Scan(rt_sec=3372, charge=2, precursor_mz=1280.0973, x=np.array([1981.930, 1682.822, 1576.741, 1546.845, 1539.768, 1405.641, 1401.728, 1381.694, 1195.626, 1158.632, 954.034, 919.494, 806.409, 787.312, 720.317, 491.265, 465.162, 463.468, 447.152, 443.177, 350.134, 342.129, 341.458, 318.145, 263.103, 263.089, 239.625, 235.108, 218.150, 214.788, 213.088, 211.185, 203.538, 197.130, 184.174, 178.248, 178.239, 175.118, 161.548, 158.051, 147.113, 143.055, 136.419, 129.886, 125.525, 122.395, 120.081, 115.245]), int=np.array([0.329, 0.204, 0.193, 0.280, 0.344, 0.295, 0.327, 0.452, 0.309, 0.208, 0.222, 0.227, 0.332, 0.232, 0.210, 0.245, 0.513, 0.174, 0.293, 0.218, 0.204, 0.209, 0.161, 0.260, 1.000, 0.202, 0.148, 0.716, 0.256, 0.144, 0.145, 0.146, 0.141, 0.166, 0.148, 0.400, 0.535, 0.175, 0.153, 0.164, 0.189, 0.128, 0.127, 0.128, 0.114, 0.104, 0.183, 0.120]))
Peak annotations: 147.113 (y1 +K), 218.150 (y2 +A), 491.265 (y4 +C(pam)V), 806.409 (y7 +DSL), 919.494 (y8 +I), 1381.694 (y12), 1539.768 (y14 +SA), 1981.930 (y18), 263.103 (b2 +DF), 350.134 (b3 +S), 465.162 (b4 +D), 447.152 (b4-H2O), 235.108 (a2), 213.088 (internal PD), 342.129 (internal PDE), 443.177 (internal PDET), 120.081 (imm(F))
Potential peptides:
* DFSDIPDETSAGELYIDSLC(pam)VAK (confidence 35%)
* DFSDIPDETSAGELYIDSIC(pam)VAK (confidence 35%)

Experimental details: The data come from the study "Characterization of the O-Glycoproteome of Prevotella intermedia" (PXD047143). Species of origin: Prevotella intermedia ATCC 25611 = DSM 20706. Experimental condition: strain: ATCC 25611. Proteolysis: trypsin. Peptides were fragmented with HCD and the spectra were recorded on Orbitrap Fusion Lumos.